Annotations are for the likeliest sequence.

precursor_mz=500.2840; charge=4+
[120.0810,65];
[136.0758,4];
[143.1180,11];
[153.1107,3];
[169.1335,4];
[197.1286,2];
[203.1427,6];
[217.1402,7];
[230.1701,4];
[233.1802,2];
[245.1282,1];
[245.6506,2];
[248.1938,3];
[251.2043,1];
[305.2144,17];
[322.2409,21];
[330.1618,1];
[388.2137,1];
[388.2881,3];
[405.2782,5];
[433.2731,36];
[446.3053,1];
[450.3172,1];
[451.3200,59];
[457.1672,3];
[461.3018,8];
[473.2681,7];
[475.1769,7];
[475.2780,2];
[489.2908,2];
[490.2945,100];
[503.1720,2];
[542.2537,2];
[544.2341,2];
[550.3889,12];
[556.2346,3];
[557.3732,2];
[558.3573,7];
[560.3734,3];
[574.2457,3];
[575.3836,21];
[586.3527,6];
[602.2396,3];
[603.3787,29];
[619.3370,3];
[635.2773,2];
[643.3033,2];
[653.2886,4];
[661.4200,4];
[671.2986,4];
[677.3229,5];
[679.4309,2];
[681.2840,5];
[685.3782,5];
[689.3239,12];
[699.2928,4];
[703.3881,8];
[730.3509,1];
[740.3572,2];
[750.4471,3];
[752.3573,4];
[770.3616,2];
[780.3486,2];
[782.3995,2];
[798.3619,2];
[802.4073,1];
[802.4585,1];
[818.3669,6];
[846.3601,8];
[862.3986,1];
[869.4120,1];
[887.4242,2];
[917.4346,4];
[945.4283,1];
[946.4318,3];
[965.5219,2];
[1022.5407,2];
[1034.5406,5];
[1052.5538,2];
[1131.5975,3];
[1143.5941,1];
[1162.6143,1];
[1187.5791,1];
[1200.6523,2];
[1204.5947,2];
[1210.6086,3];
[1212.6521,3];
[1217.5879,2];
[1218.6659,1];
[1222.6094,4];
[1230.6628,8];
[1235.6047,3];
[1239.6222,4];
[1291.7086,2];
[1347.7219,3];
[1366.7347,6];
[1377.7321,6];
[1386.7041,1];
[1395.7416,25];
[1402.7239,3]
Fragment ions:
451.3200	y1
550.3889	y2
703.3881	y3
802.4585	y4
965.5219	y5
1052.5538	y6
1395.7416	y9
433.2731	b1
490.2945	b2
603.3787	b3
750.4471	b4
685.3782	y3-H2O
1034.5406	y6-H2O
1230.6628	y8-H2O
1377.7321	y9-H2O
473.2681	b2-NH3
586.3527	b3-NH3
405.2782	a1
575.3836	a3
169.1335	internal PV-CO
197.1286	internal PV
245.1282	internal FP
503.1720	internal SYVE(+23.96)
699.2928	internal PVSYVE(+23.96)
120.0810	F immonium
136.0758	Y immonium
305.2144	whole tag
Leading candidate: (+304.21)-QGIFPVSYVEVK(+304.21), carrying an aluminium ion in place of three protons (+23.958 Da) at an undetermined site [good, 90%]
Species: Python bivittatus | Neutral mass: 1997.107 Da

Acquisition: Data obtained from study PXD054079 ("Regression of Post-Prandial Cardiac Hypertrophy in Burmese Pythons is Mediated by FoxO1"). The biological material was derived from Python bivittatus. Sample details: material: heart ventricle tissue; mixed: pooled feeding timepoints (TMT multiplex). Cleavage enzyme: trypsin. Acquisition was done on Q Exactive HF-X. The software merged each recognised isotope cluster into one peak at charge 1.